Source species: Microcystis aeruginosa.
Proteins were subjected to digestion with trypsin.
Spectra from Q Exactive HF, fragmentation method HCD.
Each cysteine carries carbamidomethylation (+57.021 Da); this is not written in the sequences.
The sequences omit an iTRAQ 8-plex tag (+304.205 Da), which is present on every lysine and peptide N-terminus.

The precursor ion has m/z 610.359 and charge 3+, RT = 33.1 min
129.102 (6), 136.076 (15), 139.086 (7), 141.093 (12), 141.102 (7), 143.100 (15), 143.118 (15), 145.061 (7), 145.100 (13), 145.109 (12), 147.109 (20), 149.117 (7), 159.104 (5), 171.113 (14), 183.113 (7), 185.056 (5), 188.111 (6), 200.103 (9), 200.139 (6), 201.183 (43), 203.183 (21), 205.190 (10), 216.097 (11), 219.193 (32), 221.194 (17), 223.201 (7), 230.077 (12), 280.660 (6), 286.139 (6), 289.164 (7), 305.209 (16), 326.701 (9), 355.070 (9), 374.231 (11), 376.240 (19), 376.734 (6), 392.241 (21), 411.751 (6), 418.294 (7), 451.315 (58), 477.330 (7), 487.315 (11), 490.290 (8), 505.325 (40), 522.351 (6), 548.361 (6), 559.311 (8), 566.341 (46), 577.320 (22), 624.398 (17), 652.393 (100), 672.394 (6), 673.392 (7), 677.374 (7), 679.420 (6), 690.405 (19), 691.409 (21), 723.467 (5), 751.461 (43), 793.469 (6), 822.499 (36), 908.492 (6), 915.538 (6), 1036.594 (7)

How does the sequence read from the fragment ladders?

Converting the precursor at m/z 610.359 (3+) to neutral mass gives 1828.055 Da.

y-ion ladder, read starting at the C-terminus, from H2O plus a proton (19.018):
y1 451.315: +432.297 = K(+304.21)
y2 566.341: +115.026 = D
y3 679.420: +113.079 = L/I
y4 793.469: +114.049 = N
y5 908.492: +115.023 = D
Last y -> MH+ (whole peptide): 920.57 = a gap that this step does not resolve

b ladder as read from the N-terminus, with a proton (1.007) as the base:
b1 392.241: +391.234 = S with the terminal +304.21
b2 505.325: +113.084 = L/I
b3 652.393: +147.068 = F
b4 751.461: +99.068 = V
b5 822.499: +71.038 = A
b7 1036.594: +214.095 = perhaps D + V (order unknown)

Across the two ladders, b 822.499 to the complement of y 908.492: 99.08 = V

Peptide matched to the spectrum: SLFVAVDNIDK, computed mass 1828.056 Da. The ladders do not distinguish L from I.

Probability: 99%
Fragment ions:
652.393	b3
451.315	y1
566.341	y2
751.461	b4
505.325	b2
822.499	b5
392.241	b1
624.398	a3
305.209	intact tag
143.118	int(VA-CO)
171.113	int(VA)
230.077	int(DN)
487.315	b2-H2O
477.330	a2
1036.594	b7
908.492	y5
286.139	int(AVD)
679.420	y3
793.469	y4
723.467	a4